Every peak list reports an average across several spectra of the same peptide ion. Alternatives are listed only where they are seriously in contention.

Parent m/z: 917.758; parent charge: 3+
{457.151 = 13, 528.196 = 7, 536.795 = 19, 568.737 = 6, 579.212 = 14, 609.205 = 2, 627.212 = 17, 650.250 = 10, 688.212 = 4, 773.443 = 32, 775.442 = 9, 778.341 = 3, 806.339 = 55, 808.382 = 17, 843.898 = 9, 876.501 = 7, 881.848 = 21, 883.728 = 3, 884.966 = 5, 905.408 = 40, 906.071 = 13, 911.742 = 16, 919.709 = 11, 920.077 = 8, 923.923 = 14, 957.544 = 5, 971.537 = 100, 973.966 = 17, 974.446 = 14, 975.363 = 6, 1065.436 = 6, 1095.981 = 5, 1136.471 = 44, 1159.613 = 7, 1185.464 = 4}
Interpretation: SPC(cam)AYAGVVC(cam)APDEDSTPTPTSVTLR, probability 0.90
PTMs: carbamidomethylation on C3 and carbamidomethylation on C10; Molecular formula: C115H183N31O43S2; Monoisotopic mass: 2750.2527 Da; Share of listed intensity explained: 71%
Fragment assignments: 773.443 -> y7, 971.537 -> y9, 536.795 -> y10^2, 1159.613 -> y11, 808.382 -> y15^2, 843.898 -> y16^2, 923.923 -> y17^2, 579.212 -> b5, 650.250 -> b6, 806.339 -> b8, 905.408 -> b9, 1065.436 -> b10, 1136.471 -> b11, 778.341 -> a8, 911.742 -> precursor-H2O^3, 457.151 -> internal-PDED

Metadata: Derived from Zea mays. Fragmentation mode: CID.